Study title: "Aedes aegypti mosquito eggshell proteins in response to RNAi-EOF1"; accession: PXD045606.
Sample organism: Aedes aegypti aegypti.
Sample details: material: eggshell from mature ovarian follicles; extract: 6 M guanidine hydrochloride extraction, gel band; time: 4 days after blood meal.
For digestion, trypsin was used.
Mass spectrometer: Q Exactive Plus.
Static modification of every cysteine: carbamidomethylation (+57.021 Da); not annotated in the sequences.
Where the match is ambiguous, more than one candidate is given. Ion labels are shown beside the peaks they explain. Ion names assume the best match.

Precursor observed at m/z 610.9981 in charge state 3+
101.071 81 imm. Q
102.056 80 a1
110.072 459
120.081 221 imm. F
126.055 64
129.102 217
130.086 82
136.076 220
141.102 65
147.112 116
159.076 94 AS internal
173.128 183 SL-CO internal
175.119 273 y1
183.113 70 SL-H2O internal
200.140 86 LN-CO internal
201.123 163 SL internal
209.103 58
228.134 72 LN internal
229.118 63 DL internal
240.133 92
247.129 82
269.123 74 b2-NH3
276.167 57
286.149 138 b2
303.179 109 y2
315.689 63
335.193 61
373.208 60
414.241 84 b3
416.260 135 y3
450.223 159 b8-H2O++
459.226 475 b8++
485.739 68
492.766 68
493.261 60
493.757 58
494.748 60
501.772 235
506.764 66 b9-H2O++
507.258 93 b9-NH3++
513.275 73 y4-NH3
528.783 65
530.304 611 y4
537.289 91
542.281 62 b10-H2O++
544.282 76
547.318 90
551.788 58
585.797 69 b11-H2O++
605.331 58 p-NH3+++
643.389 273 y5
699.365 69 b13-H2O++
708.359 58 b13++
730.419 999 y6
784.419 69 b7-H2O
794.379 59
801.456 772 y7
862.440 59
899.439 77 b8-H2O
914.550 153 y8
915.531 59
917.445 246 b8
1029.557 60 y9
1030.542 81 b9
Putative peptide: ERKPFGSDLASLNIQR [50%]; alternatively ERKPFGSDLASINIQR [50%]
Observed mass: 1829.972 Da